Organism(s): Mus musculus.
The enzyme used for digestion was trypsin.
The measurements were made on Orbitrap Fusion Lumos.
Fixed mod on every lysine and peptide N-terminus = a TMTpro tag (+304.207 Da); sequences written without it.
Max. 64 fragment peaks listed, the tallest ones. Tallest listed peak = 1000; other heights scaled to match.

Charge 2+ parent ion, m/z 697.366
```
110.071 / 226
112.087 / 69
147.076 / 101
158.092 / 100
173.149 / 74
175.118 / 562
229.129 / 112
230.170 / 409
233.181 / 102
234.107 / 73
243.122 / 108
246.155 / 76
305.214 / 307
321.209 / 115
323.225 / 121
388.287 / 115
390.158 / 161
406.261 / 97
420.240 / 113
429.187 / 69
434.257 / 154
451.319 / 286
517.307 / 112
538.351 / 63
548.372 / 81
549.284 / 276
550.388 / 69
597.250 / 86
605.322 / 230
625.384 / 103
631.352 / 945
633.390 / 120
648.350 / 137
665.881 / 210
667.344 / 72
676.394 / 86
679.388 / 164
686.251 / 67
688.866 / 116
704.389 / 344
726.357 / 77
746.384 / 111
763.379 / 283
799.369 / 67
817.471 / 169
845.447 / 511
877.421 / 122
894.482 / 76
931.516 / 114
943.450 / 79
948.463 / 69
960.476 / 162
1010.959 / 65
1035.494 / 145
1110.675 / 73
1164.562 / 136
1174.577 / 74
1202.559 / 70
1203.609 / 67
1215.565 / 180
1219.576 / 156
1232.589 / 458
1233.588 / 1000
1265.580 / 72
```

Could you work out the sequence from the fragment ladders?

The precursor's neutral mass is 1392.717 Da, given m/z 697.366 and charge 2+.

y ions, from the C-terminus, starting at water plus a proton (19.018):
y1 175.118: +156.100 = R
y2 246.155: +71.037 = A
y? 517.307: +271.152 = a stretch that the mass alone does not identify
y? 631.352: +114.045 = N
y? 746.384: +115.032 = D
y? 845.447: +99.063 = V
y? 960.476: +115.029 = D
From the last y ion up to MH+: 433.25 = a mass that would fit E, after taking off the terminal +304.21

Series: b; read from: N-terminus; start: a proton (1.007):
b1 434.257: +433.250 = a mass that would fit E, after taking off the terminal +304.21
b2 549.284: +115.027 = D
b3 648.350: +99.066 = V
b4 763.379: +115.029 = D
b5 877.421: +114.042 = N
b6 948.463: +71.042 = A
b7 1035.494: +87.031 = S
Last b ion to MH+ minus water: 340.22 = a stretch that the mass alone does not identify

The complement of y 246.155 lies 113.08 from b 1035.494: L/I

From these steps alone: [gap 433.250]DVDNASLAR. I and L are not distinguished.

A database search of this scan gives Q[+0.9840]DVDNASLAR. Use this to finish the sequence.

[+304.2071]-Q[+0.9840] accounts for the 433.250 gap (calc. 433.250).
Calculated mass 1392.717 Da; observed 1392.717 Da.

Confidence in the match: 99%
Annotation: 112.09 = imm R-NH3 | 158.09 = y1-NH3 | 175.12 = y1 | 229.13 = y2-NH3 | 246.16 = y2 | 305.21 = cleaved tag | 406.26 = a1 | 434.26 = b1 | 517.31 = y5 | 549.28 = b2 | 631.35 = y6 | 648.35 = b3 | 746.38 = y7 | 763.38 = b4 | 845.45 = y8 | 877.42 = b5 | 943.45 = y9-NH3 | 948.46 = b6 | 960.48 = y9 | 1035.49 = b7